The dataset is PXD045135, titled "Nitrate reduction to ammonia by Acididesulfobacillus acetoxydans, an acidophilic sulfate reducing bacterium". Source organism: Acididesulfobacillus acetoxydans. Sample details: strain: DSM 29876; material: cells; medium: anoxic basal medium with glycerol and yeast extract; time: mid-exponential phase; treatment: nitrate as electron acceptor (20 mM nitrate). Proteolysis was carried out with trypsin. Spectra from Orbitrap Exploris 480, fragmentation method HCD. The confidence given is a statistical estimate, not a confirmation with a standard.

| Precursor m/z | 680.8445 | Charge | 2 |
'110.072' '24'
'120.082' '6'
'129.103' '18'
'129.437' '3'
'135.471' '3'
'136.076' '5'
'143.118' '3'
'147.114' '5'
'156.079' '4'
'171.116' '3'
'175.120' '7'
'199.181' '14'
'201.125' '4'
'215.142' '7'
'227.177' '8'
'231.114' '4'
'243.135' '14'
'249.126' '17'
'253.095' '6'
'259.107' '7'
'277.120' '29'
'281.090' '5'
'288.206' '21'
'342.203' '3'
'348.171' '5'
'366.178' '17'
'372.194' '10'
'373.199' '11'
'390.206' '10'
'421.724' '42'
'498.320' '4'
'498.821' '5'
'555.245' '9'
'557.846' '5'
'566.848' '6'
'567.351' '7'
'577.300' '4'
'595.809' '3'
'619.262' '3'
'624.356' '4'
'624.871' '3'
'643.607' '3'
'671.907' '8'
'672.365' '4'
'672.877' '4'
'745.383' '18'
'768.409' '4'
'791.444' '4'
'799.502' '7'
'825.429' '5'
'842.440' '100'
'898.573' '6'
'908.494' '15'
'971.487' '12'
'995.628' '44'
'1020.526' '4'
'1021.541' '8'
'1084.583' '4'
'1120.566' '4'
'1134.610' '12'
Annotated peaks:
  175.120 y1
  288.206 y2
  577.300 y5
  745.383 y7
  373.199 y7^2+
  842.440 y8
  421.724 y8^2+
  971.487 y9
  1084.583 y10
  277.120 b2
  390.206 b3
  259.107 b2-18
  372.194 b3-18
  249.126 a2
  215.142 internal LE-28
  243.135 internal LE
  555.245 internal PPASSD
  120.082 F immonium
Top hit: EFLEPPASSDLR (confident, 99%)
Modified residues: none
Formula: C60H93N15O21
Precursor error: +5.4 ppm
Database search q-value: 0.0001
Residues the ladder does not order: E1-F2, P6-A7, S8-D10